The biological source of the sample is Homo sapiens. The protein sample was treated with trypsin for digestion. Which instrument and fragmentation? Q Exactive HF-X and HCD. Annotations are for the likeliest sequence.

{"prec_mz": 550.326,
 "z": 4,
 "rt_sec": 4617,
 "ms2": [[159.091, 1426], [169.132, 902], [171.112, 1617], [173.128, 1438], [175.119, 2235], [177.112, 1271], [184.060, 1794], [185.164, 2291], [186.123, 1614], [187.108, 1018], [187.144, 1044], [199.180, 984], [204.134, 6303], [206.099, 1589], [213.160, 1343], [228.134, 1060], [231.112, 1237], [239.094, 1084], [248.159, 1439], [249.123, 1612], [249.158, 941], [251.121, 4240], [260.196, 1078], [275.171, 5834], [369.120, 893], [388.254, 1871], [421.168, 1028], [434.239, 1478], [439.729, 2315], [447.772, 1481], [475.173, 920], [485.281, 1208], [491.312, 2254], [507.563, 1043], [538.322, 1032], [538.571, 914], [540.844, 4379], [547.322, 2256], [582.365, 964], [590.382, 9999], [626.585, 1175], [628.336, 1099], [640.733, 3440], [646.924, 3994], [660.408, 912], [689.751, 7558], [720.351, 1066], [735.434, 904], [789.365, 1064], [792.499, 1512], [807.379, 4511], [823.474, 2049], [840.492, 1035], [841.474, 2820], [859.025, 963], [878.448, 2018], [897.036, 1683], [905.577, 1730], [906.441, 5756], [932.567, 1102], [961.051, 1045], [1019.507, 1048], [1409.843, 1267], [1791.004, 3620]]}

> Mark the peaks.
590.382 y11^2+
689.751 y19^3+
204.134 y2
275.171 y3
906.441 b8
807.379 b7
540.844 y10^2+
251.121 a2
646.924 y12^2+
640.733 y18^3+
185.164 int. VI-CO
491.312 y9^2+
878.448 a8
388.254 y4
186.123 y2-H2O
213.160 int. VI
720.351 b6
789.365 b7-H2O
187.108 y2-NH3

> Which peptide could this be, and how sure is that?
MFLRGDSVIVVLRNPLIAGK, probability 0.99